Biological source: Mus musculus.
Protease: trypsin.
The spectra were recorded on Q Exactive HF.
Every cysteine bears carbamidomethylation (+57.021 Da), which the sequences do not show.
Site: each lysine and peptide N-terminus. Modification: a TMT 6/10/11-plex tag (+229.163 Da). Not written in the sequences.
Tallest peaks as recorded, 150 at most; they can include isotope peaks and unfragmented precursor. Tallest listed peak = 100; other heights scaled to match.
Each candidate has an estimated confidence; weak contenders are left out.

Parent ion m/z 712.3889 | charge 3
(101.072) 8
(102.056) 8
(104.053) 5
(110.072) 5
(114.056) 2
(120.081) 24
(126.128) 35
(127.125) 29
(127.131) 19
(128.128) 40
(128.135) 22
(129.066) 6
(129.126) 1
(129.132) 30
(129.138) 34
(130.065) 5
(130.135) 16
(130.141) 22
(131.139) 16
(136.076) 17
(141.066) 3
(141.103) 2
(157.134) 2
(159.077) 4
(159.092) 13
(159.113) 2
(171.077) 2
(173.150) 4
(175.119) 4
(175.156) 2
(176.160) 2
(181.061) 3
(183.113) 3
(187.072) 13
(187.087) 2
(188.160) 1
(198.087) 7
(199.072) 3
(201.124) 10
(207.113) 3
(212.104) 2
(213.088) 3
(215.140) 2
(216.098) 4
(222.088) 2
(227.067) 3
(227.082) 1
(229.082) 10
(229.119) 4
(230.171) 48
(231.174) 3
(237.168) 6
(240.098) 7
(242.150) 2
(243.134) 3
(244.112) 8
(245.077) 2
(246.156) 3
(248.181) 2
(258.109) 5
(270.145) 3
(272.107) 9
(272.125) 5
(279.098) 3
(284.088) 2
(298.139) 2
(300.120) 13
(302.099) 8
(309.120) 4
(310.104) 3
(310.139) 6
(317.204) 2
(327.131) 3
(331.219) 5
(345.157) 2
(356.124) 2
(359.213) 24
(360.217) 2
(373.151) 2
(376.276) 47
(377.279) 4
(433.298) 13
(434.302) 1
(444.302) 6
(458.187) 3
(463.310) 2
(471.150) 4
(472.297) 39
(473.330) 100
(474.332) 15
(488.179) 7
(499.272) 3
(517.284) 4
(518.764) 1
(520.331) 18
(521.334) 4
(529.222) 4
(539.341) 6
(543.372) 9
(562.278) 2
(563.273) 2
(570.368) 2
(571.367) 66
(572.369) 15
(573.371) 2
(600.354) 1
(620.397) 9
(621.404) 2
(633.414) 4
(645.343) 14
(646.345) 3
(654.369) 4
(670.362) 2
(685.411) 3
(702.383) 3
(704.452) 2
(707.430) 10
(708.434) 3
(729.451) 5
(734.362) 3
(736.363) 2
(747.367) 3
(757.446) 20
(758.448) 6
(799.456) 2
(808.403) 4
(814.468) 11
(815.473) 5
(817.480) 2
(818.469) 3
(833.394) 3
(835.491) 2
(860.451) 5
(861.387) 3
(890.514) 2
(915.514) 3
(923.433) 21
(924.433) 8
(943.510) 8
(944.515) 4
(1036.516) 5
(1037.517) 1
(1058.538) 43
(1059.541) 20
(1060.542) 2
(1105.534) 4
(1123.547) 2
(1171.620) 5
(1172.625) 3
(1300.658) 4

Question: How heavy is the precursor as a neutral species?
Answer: From (m/z − 1.00728) × 3 we get 2134.145 Da.

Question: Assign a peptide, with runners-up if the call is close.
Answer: ELVWGEDLEQSFPK (99%)

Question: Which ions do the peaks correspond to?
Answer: 376.276: y1, 473.330: y2, 237.168: y2^2+, 620.397: y3, 707.430: y4, 835.491: y5, 359.213: b1, 472.297: b2, 571.367: b3, 757.446: b4, 814.468: b5, 943.510: b6, 1058.538: b7, 1171.620: b8, 1300.658: b9, 817.480: y5-H2O, 818.469: y5-NH3, 331.219: a1, 444.302: a2, 543.372: a3, 729.451: a4, 915.514: a6, 159.077: GE-CO internal, 187.072: GE internal, 198.087: QS-H2O internal, 201.124: DL-CO internal, 215.140: LE-CO internal, 216.098: QS internal, 227.067: ED-H2O internal, 229.119: DL internal, 240.098: EQ-H2O internal, 243.134: LE internal, 245.077: ED internal, 258.109: EQ internal, 284.088: GED-H2O internal, 302.099: GED internal, 373.151: WGE internal, 488.179: WGED internal, 101.072: imm Q, 102.056: imm E, 120.081: imm F, 159.092: imm W, 230.171: whole tag, 126.128: reporter, 127.125: reporter, 127.131: reporter, 128.128: reporter, 128.135: reporter, 129.126: reporter, 129.132: reporter, 129.138: reporter, 130.135: reporter, 130.141: reporter, 131.139: reporter, 231.174: whole tag M+1, 360.217: b1 M+1, 377.279: y1 M+1, 474.332: y2 M+1, 572.369: b3 M+1, 573.371: b3 M+2, 621.404: y3 M+1, 708.434: y4 M+1, 758.448: b4 M+1, 815.473: b5 M+1, 944.515: b6 M+1, 1059.541: b7 M+1, 1060.542: b7 M+2, 1172.625: b8 M+1